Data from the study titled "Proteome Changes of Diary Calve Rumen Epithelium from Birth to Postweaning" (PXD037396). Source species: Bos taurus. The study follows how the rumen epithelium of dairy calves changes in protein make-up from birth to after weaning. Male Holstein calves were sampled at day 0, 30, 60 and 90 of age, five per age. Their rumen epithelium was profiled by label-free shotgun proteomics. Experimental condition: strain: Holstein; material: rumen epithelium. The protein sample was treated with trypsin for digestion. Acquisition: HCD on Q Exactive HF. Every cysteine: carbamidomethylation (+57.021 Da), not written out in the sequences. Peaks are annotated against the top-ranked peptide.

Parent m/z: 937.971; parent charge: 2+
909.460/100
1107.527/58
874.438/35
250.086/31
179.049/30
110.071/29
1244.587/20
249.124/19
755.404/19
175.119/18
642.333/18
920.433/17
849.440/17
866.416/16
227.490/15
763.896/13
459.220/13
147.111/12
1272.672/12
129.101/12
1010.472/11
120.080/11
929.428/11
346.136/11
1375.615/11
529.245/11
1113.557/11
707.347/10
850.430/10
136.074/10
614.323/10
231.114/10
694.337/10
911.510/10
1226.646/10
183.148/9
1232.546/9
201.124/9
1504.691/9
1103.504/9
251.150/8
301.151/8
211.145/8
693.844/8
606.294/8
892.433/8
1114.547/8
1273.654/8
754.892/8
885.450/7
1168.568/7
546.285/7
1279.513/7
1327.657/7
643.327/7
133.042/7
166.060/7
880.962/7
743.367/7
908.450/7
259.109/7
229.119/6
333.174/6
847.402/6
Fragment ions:
179.049	y1
250.086	y2
211.145	b2
529.245	b5
642.333	b6
1113.557	b10
1226.646	b11
763.896	b14++
1103.504	y10-NH3
754.892	b14-H2O++
183.148	a2
301.151	int(TQA)
133.042	Imm-C(cam)
Top candidate: IPCSALLKDDITQAVAC
Probability correct: 99%
Molecular formula: C79H135N21O27S2
Precursor neutral mass: 1873.927 Da
Residues whose order the peaks leave open: I1-P2, C3-A5, L7-D10, T12-A14